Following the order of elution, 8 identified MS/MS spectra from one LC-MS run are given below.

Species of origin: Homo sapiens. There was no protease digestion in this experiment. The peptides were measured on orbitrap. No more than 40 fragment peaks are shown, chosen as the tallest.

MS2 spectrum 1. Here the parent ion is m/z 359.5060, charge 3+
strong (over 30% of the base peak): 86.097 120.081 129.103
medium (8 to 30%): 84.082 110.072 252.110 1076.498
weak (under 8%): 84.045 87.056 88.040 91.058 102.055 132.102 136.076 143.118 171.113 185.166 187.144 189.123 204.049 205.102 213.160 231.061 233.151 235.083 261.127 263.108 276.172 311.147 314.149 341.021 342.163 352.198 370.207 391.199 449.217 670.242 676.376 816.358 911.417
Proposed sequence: FKDDSNHTI
Reliability: 99%
Competing matches: none
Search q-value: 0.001
Assigned peaks: {"K-NH3 immonium": 84.082, "L/I immonium": 86.097, "N immonium": 87.056, "D immonium": 88.040, "H immonium": 110.072, "F immonium": 120.081, "y1": 132.102, "internal DD": 231.061, "y2": 233.151, "internal NH": 252.110, "b2": 276.172, "y3-H2O": 352.198, "y3": 370.207, "b3": 391.199, "y8-H2O": 911.417, "prec": 1076.498}

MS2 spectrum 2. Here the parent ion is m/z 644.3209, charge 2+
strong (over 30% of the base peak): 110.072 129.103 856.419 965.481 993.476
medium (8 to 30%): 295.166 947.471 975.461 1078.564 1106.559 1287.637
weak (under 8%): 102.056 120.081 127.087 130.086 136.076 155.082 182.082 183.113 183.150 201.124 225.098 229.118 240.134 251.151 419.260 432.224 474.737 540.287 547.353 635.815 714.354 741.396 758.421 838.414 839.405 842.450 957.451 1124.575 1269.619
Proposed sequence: EVIRENDHLY
Reliability: 99%
Competing matches: none
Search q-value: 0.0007
Assigned peaks: {"a1": 102.056, "H immonium": 110.072, "Y immonium": 136.076, "y1": 182.082, "a2": 201.124, "b2": 229.118, "internal HL": 251.151, "y2": 295.166, "y3": 432.224, "prec-NH3++": 635.815, "b6": 741.396, "b7-H2O": 838.414, "b7": 856.419, "a8": 965.481, "b8-H2O": 975.461, "b8": 993.476, "a9": 1078.564, "b9": 1106.559, "prec": 1287.637}

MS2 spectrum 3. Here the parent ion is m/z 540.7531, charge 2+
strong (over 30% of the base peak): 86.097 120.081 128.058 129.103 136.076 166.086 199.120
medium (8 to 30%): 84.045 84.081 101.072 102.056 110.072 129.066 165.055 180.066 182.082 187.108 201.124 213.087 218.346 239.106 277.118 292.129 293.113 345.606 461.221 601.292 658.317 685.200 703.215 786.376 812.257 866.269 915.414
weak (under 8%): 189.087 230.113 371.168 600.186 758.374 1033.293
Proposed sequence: DTRVEGQEF
Reliability: 99%
Competing matches: none
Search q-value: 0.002
Assigned peaks: {"E-H2O immonium": 84.045, "Q immonium": 101.072, "E immonium": 102.056, "F immonium": 120.081, "y1": 166.086, "a2": 189.087, "y2-H2O": 277.118, "b5": 601.292, "b6": 658.317, "b7": 786.376, "b8": 915.414}

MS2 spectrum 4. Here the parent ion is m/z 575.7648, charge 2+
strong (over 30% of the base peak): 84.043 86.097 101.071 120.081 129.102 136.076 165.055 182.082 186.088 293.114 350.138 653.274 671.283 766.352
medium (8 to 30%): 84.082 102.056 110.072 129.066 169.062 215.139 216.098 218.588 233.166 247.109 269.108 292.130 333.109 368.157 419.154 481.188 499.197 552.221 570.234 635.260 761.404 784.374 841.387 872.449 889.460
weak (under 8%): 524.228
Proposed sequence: ETHMATLGQY
Reliability: 99%
Competing matches: none
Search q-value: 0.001
Assigned peaks: {"E-H2O immonium": 84.043, "L/I immonium": 86.097, "Q immonium": 101.071, "a1": 102.056, "H immonium": 110.072, "Y immonium": 136.076, "y1": 182.082, "internal GQ": 186.088, "internal TL": 215.139, "internal HM": 269.108, "y2-H2O": 292.130, "y2-NH3": 293.114, "y3-NH3": 350.138, "b3": 368.157, "b4-H2O": 481.188, "b4": 499.197, "b5-H2O": 552.221, "b5": 570.234, "b6-H2O": 653.274, "b6": 671.283, "b7-H2O": 766.352, "b7": 784.374, "b8": 841.387}

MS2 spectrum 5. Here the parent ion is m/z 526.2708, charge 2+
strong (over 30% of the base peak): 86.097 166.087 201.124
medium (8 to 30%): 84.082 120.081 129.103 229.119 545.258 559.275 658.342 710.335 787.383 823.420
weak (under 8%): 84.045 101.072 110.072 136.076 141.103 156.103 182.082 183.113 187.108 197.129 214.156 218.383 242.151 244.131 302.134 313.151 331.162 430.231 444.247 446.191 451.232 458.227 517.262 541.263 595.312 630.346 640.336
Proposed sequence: DIIDKSDVF
Reliability: 99%
Competing matches: none
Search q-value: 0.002
Assigned peaks: {"K-NH3 immonium": 84.082, "L/I immonium": 86.097, "F immonium": 120.081, "y1": 166.087, "a2": 201.124, "b2": 229.119, "internal DK": 244.131, "internal SDV": 302.134, "internal DKS-H2O": 313.151, "internal DKS": 331.162, "internal KSDV": 430.231, "internal IDKS": 444.247, "internal DKSD": 446.191, "prec-H2O++": 517.262, "y5": 595.312, "y6": 710.335, "b7": 787.383, "y7": 823.420}

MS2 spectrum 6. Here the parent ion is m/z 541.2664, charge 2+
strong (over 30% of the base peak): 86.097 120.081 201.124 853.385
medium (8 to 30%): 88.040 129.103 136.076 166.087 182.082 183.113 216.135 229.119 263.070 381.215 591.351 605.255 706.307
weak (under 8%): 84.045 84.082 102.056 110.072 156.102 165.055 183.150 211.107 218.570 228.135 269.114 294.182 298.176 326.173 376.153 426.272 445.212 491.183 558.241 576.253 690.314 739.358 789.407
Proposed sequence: DIM(+15.99)DPISKF
Reliability: 99%
Competing matches: none
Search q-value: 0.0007
Assigned peaks: {"K-NH3 immonium": 84.082, "L/I immonium": 86.097, "a1": 88.040, "F immonium": 120.081, "y1": 166.087, "a2": 201.124, "b2-H2O": 211.107, "internal SK": 216.135, "b2": 229.119, "internal M(+15.99)D": 263.070, "y2": 294.182, "internal PIS": 298.176, "internal DPI": 326.173, "b3": 376.153, "y3": 381.215, "internal PISK": 426.272, "b4": 491.183, "y5": 591.351}

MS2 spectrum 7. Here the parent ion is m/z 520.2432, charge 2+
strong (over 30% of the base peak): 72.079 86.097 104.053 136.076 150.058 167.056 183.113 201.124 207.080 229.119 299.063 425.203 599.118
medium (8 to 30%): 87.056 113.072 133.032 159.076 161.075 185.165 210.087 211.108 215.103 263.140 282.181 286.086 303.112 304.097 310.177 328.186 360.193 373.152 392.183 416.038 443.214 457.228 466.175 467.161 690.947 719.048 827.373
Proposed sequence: EVVDLYNGM
Reliability: 99%
Competing matches: none
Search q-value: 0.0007
Assigned peaks: {"V immonium": 72.079, "L/I immonium": 86.097, "N immonium": 87.056, "M immonium": 104.053, "Y immonium": 136.076, "y1": 150.058, "a2": 201.124, "y2": 207.080, "b2-H2O": 211.108, "internal VD": 215.103, "b2": 229.119, "y3-H2O": 303.112, "y3-NH3": 304.097, "b3-H2O": 310.177, "b3": 328.186, "internal DLY": 392.183, "b4-H2O": 425.203, "b4": 443.214, "y4-H2O": 466.175, "y4-NH3": 467.161}

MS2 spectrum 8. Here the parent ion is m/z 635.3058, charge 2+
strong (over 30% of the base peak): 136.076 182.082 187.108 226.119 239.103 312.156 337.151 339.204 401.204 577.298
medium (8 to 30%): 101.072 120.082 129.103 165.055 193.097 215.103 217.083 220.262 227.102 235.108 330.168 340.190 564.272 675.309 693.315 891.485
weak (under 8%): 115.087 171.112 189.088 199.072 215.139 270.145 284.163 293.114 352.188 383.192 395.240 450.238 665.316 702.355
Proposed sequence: DTIAYEPQIGY
Reliability: 99%
Competing matches: none
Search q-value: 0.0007
Assigned peaks: {"Q immonium": 101.072, "Y immonium": 136.076, "internal IG": 171.112, "y1": 182.082, "a2": 189.088, "b2-H2O": 199.072, "internal TI": 215.139, "b2": 217.083, "internal PQ": 226.119, "internal EP": 227.102, "internal AY": 235.108, "y2": 239.103, "internal YE": 293.114, "b3-H2O": 312.156, "b3": 330.168, "internal PQI": 339.204, "y3": 352.188, "b4-H2O": 383.192, "b4": 401.204, "b5": 564.272, "y5": 577.298, "a6": 665.316, "b6-H2O": 675.309, "b6": 693.315}